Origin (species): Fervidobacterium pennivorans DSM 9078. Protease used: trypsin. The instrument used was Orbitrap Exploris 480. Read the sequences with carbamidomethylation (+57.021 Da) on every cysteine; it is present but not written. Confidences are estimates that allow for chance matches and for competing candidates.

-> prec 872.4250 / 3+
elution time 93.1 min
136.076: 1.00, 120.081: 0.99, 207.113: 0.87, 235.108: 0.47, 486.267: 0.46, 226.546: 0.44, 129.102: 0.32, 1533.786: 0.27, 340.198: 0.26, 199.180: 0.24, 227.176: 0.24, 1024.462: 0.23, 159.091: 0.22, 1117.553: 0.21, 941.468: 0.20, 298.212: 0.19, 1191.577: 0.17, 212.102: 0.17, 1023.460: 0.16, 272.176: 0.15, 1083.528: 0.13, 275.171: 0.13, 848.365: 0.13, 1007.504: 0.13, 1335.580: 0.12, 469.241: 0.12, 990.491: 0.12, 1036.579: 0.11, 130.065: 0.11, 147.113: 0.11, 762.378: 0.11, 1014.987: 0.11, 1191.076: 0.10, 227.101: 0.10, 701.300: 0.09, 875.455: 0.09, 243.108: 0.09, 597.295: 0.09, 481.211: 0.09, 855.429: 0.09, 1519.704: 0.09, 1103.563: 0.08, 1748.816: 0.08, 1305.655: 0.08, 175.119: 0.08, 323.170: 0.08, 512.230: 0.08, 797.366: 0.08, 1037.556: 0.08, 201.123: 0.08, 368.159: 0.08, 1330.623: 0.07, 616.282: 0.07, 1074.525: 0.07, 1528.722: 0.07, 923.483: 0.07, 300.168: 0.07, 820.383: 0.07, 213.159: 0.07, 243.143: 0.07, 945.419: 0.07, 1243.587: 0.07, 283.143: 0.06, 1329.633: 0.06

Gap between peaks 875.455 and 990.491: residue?
Gap of 115.036 observed, consistent with residue mass 115.027 for aspartate (D).

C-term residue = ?
Glutamine, symbol Q.

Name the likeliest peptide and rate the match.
{"AYFGYGSQAHPSFVIDLFEPNKQ": "high, 99%"}

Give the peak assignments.
- 120.081: imm. F
- 136.076: imm. Y
- 207.113: a2+
- 212.102: PN internal
- 213.159: VI internal
- 227.101: EP internal
- 235.108: b2+
- 243.143: NK internal
- 275.171: y2+
- 340.198: PNK internal
- 368.159: YFG internal
- 469.241: y4-NH3+
- 486.267: y4+
- 597.295: y5-H2O+
- 762.378: y6+
- 875.455: y7+
- 945.419: b9+
- 990.491: y8+
- 1007.504: y18++
- 1103.563: y9+
- 1117.553: y20++
- 1191.076: y21++
- 1191.577: y21++ M+1
- 1533.786: y13+